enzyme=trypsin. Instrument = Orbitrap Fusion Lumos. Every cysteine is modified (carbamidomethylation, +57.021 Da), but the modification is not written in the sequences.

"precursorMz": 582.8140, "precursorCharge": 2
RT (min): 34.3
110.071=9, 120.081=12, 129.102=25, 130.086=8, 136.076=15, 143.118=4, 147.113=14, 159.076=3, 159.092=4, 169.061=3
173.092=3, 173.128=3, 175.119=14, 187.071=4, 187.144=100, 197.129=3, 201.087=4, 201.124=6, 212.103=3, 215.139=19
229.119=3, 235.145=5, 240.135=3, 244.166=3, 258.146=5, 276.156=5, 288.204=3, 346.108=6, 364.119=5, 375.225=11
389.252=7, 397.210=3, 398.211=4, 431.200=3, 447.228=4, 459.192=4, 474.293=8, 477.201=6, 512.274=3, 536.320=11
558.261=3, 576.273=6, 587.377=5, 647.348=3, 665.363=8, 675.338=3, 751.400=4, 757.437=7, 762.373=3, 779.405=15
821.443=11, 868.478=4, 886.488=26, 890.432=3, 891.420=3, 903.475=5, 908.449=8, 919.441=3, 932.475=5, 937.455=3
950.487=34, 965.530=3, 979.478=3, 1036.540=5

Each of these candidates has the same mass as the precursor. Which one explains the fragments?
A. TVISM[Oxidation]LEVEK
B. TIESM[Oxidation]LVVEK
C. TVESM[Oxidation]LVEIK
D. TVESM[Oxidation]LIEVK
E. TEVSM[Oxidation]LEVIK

TIESM[Oxidation]LVVEK, listed as B.

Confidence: almost certain
What each peak is:
129.102: y1-18
130.086: y1-17
147.113: y1
187.144: a2
197.129: b2-18
201.124: VE-28 internal
215.139: b2
229.119: VE internal
258.146: y2-18
276.156: y2
346.108: ESM[Oxidation]-18 internal
364.119: ESM[Oxidation] internal
375.225: y3
447.228: SM[Oxidation]LV internal
474.293: y4
477.201: IESM[Oxidation] internal
587.377: y5
821.443: y7
886.488: y8-64
932.475: y8-18
950.487: y8